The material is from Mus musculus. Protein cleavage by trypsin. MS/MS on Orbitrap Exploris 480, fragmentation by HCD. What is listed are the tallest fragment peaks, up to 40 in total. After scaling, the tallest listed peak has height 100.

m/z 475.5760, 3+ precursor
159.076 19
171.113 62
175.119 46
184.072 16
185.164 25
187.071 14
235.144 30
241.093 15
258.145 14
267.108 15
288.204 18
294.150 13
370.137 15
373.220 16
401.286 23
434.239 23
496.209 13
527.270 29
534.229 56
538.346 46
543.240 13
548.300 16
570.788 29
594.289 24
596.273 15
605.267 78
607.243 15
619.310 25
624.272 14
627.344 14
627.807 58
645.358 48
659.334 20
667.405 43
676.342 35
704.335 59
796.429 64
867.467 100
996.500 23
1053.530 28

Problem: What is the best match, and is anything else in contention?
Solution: AVGGSGEAEEHLIR
Reliability: near certain

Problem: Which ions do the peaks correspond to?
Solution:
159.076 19 GE-CO internal
171.113 62 b2
175.119 46 y1
184.072 16 ?
185.164 25 ?
187.071 14 GE internal
235.144 30 ?
241.093 15 ?
258.145 14 ?
267.108 15 EH internal
288.204 18 y2
294.150 13 ?
370.137 15 ?
373.220 16 ?
401.286 23 y3
434.239 23 y7(2+)
496.209 13 ?
527.270 29 y9(2+)
534.229 56 ?
538.346 46 y4
543.240 13 ?
548.300 16 ?
570.788 29 y10(2+)
594.289 24 ?
596.273 15 ?
605.267 78 ?
607.243 15 ?
619.310 25 ?
624.272 14 ?
627.344 14 ?
627.807 58 y12(2+)
645.358 48 ?
659.334 20 ?
667.405 43 ?
676.342 35 ?
704.335 59 ?
796.429 64 y6
867.467 100 y7
996.500 23 y8
1053.530 28 y9

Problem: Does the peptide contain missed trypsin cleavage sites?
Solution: Count: 0.

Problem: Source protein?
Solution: Lymphocyte-specific protein 1 (Lsp1, P19973), residues 148 to 161.

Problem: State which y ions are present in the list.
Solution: y1, y2, y3, y4, y6, y7, y8, y9, y10 and y12.

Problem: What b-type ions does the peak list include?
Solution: b2.